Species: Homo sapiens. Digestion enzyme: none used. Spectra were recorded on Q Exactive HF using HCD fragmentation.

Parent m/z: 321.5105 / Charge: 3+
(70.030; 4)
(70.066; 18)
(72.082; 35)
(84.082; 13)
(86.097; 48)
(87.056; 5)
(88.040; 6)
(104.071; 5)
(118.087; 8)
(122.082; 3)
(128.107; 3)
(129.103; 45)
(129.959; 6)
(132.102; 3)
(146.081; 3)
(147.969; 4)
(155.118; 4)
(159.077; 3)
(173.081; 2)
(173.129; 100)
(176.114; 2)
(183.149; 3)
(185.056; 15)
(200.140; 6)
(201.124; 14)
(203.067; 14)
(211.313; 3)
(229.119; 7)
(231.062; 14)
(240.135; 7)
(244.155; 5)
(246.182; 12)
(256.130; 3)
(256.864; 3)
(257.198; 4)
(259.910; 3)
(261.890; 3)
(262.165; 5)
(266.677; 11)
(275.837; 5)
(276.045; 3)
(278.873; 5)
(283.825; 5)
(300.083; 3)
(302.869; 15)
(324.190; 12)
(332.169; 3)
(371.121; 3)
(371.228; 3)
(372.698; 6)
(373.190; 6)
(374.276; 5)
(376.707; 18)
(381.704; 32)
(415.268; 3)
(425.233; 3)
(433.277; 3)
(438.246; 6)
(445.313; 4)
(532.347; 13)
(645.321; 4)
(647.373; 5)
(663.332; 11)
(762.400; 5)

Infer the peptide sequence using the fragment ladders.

Precursor (3+) at m/z 321.5105: neutral mass 961.510 Da.

y ladder, read from the C-terminal end, beginning with water plus a proton (19.018):
y1 118.087: +99.069 = V
y2 246.182: +128.095 = K
y3 374.276: +128.094 = K
y4 445.313: +71.037 = A
y5 532.347: +87.034 = S
y6 647.373: +115.026 = D
y7 762.400: +115.027 = D
Step from the last y ion to MH+: 200.12 = a gap that may be L/I + S, or T + V (this step gives no order)

These singly charged ions give only part of the sequence: {200.12}DDSAKKV.

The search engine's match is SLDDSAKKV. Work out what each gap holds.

200.12 Da is SL, whose residues add up to 200.116.
Calculated mass 961.508 Da; observed 961.510 Da.

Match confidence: 99%
Ions assigned:
mz,ion
173.129,a2
86.097,L/I immonium
72.082,V immonium
381.704,y7^2
185.056,internal DS-H2O
203.067,internal DS
201.124,b2
231.062,internal DD
84.082,K-NH3 immonium
532.347,y5
324.190,y6^2
246.182,y2
266.677,y5^2
118.087,y1
229.119,internal LD
438.246,y8^2
88.040,D immonium
200.140,internal AK
372.698,y7-H2O^2
373.190,y7-NH3^2
647.373,y6
762.400,y7
374.276,y3
445.313,y4
257.198,internal KK
415.268,internal SAKK
159.077,internal SA